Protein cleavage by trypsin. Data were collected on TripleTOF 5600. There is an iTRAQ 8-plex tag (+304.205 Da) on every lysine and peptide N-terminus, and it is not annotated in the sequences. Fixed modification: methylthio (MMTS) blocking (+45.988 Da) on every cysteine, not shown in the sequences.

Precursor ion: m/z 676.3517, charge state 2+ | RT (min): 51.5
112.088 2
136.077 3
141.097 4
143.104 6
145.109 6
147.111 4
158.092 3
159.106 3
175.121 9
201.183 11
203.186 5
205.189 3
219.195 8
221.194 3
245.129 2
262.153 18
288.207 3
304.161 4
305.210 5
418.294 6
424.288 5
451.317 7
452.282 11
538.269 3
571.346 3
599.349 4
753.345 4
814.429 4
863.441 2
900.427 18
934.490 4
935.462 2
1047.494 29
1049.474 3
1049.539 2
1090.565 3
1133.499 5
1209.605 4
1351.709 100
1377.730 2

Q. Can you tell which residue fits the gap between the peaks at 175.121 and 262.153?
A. The gap amounts to 87.032; the matching residue is serine (S) at residue mass 87.032.

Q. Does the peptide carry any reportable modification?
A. Modifications to report: none.

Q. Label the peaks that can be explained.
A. precursor+ at 1351.71, y2+ at 262.15, y7+ at 900.43, b1+ at 452.28, y1+ at 175.12, a1+ at 424.29, b4+ at 814.43, b2+ at 599.35, y6+ at 753.35, y1-NH3+ at 158.09, y4+ at 538.27, b6+ at 1090.57, a2+ at 571.35, immonium R-NH3 at 112.09, y2-NH3+ at 245.13

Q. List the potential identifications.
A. FFTNFESR
Confidence: almost certain
Competing matches: none